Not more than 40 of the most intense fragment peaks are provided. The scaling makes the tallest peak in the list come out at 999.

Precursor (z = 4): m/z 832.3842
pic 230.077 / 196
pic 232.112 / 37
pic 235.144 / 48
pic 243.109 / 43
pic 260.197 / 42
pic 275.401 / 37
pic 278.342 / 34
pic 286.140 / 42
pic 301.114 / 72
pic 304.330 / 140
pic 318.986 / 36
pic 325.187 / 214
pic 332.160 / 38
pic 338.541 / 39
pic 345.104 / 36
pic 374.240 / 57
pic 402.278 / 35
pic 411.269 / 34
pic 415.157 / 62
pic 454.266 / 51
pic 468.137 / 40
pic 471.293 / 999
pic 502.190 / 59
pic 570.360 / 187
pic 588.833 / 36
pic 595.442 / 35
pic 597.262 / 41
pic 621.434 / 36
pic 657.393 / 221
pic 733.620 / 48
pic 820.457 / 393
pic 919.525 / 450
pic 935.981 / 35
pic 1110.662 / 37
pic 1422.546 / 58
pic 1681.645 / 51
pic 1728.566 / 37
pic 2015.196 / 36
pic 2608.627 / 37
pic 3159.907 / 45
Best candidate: NDDSDMVYHC(cam)LAC(cam)VSNQGDLIVYSVPNLK
ID confidence: 0.90
Calculated monoisotopic mass: 3325.5053 Da; Share of listed intensity explained: 73%; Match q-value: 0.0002; Precursor neutral mass: 3325.508 Da; Residues whose order the peaks leave open: N1-D2, S4-I21, L28-K29
Ions assigned:
260.197  y2 +LK
374.240  y3 +N
471.293  y4 +P
570.360  y5 +V
657.393  y6 +S
820.457  y7 +Y
919.525  y8 +V
230.077  b2 +ND
345.104  b3 +D
454.266  y4-NH3
243.109  int. NQ
286.140  int. GDL
301.114  int. QGD
325.187  int. PNL
415.157  int. NQGD

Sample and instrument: Digestion enzyme: trypsin. Data were collected on Q Exactive.